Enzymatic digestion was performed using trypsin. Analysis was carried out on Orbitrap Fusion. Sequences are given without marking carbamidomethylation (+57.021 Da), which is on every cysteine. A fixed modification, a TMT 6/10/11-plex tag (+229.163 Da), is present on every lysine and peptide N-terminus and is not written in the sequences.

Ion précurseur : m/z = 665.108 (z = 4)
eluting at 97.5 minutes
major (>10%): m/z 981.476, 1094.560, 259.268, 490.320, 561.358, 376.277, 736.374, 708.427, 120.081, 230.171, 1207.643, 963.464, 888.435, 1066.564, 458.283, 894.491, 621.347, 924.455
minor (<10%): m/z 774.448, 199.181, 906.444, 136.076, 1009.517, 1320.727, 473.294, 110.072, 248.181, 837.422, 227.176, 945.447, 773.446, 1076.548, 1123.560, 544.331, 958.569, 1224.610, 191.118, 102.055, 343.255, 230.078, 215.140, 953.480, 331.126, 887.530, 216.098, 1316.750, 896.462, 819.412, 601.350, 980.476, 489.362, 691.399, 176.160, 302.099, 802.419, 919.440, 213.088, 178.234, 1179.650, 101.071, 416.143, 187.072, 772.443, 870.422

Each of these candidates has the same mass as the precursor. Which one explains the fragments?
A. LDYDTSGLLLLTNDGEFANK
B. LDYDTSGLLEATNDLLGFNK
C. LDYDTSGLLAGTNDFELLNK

LDYDTSGLLLLTNDGEFANK, labeled A. Matching the b and y ions to the spectrum gives 18 for A, 11 for B and 11 for C.

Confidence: very strong
Fragment matches: 102.055 immonium E | 120.081 immonium F | 136.076 immonium Y | 187.072 internal GE | 199.181 internal LL-CO | 215.140 internal LT | 216.098 internal TN | 227.176 internal LL | 230.078 internal ND | 230.171 cleaved tag | 302.099 internal DGE | 331.126 internal TND | 343.255 b1 | 376.277 y1 | 416.143 internal NDGE | 458.283 b2 | 473.294 y2-NH3 | 490.320 y2 | 544.331 y3-NH3 | 561.358 y3 | 621.347 b3 | 691.399 y4-NH3 | 708.427 y4 | 736.374 b4 | 819.412 b5-H2O | 837.422 b5 | 894.491 y6 | 896.462 a6 | 906.444 b6-H2O | 924.455 b6 | 953.480 a7 | 963.464 b7-H2O | 981.476 b7 | 1009.517 y7 | 1066.564 a8 | 1076.548 b8-H2O | 1094.560 b8 | 1123.560 y8 | 1179.650 a9 | 1207.643 b9 | 1224.610 y9 | 1320.727 b10